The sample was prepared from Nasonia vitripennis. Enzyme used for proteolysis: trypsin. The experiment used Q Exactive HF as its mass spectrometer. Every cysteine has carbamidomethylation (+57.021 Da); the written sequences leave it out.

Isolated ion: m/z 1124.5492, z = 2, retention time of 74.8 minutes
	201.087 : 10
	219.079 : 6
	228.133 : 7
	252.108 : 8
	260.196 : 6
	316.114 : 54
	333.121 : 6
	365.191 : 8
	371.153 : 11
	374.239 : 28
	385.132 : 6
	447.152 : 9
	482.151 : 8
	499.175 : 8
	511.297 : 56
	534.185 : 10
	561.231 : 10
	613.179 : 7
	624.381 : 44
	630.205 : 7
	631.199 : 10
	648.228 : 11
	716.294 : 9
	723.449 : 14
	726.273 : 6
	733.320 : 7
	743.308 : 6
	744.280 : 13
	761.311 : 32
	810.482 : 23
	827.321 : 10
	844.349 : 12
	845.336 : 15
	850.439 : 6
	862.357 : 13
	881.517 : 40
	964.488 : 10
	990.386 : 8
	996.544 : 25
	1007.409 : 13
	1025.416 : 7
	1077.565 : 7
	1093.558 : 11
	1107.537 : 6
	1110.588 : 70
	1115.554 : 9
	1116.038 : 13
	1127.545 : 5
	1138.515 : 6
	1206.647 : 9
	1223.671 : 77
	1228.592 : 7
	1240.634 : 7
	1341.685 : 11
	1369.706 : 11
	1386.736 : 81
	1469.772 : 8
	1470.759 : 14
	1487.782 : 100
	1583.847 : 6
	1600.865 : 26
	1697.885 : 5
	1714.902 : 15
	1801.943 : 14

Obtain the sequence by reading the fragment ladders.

A neutral mass of 2247.084 Da follows from the precursor at m/z 1124.5492 with charge 2+.

y series read C-terminus first; origin at water plus a proton (19.018):
y2 260.196: +241.178 = a gap that may be K + L/I (this step gives no order)
y3 374.239: +114.043 = N
y4 511.297: +137.058 = H
y5 624.381: +113.084 = L/I
y6 723.449: +99.068 = V
y7 810.482: +87.033 = S
y8 881.517: +71.035 = A
y9 996.544: +115.027 = D
y10 1110.588: +114.044 = N
y11 1223.671: +113.083 = L/I
y12 1386.736: +163.065 = Y
y13 1487.782: +101.046 = T
y14 1600.865: +113.083 = L/I
y15 1714.902: +114.037 = N
y16 1801.943: +87.041 = S
From the end of the y ladder to the whole peptide (MH+): 446.15 = a gap, left open

The b series is read from the N-terminus and starts from a proton (1.007):
b2 201.087: +200.080 = a gap that may be A + E (this step gives no order)
b3 316.114: +115.027 = D
b4 447.152: +131.038 = M
b5 534.185: +87.033 = S
b6 648.228: +114.043 = N
b7 761.311: +113.083 = L/I
b8 862.357: +101.046 = T
b9 1025.416: +163.059 = Y
b10 1138.515: +113.099 = L/I

Result: (200.080 Da)DMSNLTYLNDASVLHN(241.178 Da), incomplete where a mass is shown. I and L are not distinguished.

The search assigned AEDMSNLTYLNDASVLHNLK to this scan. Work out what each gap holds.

- AE: calculated 200.080, observed 200.080
- LK: calculated 241.179, observed 241.178
Whole peptide: calculated 2247.084 Da, measured 2247.084.

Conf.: 0.99
Explained peaks:
- y2, 260.196
- y3, 374.239
- y4, 511.297
- y5, 624.381
- y6, 723.449
- y7, 810.482
- y8, 881.517
- y9, 996.544
- y10, 1110.588
- y11, 1223.671
- y12, 1386.736
- y13, 1487.782
- y14, 1600.865
- y15, 1714.902
- y16, 1801.943
- b2, 201.087
- b3, 316.114
- b4, 447.152
- b5, 534.185
- b6, 648.228
- b7, 761.311
- b8, 862.357
- b9, 1025.416
- b10, 1138.515
- y10-NH3, 1093.558
- y11-NH3, 1206.647
- y12-NH3, 1369.706
- y13-H2O, 1469.772
- y13-NH3, 1470.759
- y14-NH3, 1583.847
- y15-NH3, 1697.885
- b6-NH3, 631.199
- b7-H2O, 743.308
- b7-NH3, 744.280
- b8-H2O, 844.349
- b8-NH3, 845.336
- b9-H2O, 1007.409
- a7, 733.320
- p-NH3^2, 1116.038
- internal MS, 219.079
- internal NL, 228.133
- internal HN, 252.108
- internal MSN, 333.121
- internal LHN, 365.191